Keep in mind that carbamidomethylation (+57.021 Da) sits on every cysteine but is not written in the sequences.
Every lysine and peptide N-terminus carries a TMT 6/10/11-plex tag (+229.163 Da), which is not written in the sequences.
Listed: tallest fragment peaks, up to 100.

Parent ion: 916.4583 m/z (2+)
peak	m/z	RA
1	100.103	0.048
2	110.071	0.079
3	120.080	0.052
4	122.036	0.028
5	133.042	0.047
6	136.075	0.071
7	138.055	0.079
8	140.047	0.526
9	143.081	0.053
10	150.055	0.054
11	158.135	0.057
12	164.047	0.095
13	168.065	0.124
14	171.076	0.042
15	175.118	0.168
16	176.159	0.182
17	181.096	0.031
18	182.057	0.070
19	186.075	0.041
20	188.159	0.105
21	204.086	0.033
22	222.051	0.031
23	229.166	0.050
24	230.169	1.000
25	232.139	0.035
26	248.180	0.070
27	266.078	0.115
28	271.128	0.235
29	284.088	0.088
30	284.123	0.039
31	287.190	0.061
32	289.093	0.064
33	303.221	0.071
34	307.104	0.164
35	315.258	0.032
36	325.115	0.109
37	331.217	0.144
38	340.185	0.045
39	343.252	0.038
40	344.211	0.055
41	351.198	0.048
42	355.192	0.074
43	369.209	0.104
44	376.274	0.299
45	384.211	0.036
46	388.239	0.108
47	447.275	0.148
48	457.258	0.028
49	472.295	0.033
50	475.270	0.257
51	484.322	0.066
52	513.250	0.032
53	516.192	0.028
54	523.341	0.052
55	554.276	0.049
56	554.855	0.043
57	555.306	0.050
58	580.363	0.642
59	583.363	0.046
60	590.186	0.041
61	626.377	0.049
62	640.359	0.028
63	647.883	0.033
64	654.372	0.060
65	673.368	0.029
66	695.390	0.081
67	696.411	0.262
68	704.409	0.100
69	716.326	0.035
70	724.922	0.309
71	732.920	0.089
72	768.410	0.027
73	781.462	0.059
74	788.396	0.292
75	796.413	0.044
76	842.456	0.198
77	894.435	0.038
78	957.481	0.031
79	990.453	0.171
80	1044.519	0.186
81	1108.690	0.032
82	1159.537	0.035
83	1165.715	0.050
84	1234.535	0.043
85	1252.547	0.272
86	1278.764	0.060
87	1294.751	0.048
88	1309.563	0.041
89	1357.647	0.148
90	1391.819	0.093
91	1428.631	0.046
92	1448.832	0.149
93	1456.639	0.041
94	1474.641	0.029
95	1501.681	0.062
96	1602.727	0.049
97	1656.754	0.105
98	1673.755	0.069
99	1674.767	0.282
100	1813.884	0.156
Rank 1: TGSPTDSDFDGFK
How sure: 0.99
Other contenders: none in contention
Modified residues: only the fixed ones; Molecular formula: C75[13C]8H124N16[15N]2O28; Mass error: -1.1 ppm; Bonds covered: 11 of 12; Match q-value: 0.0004; Protein: Leucine-rich melanocyte differentiation-associated protein (NEMVEDRAFT_v1g92254, A7RSR9); Residues: 172-184; Neutral mass: 1830.902 Da
Interpreted peaks: 230.169 whole tag, 580.363 y3, 376.274 y1, 788.396 b6, 1252.547 b10, 475.270 b3, 842.456 y5, 1044.519 y7, 990.453 b8, 447.275 a3, 1357.647 y10, 331.217 b1, 388.239 b2, 695.390 y4, 303.221 a1, 120.080 F immonium, 523.341 y2, 1234.535 b10-H2O, 1456.639 b12, 1309.563 b11, 1159.537 y8, 957.481 y6, 673.368 b5, 516.192 int(PTDSD), 457.258 b3-H2O

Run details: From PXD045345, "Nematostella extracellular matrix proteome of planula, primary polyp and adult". Biological source: Nematostella vectensis. The sample: material: decellularized mesoglea (extracellular matrix). Proteolysis was carried out with trypsin. Instrument = Q Exactive.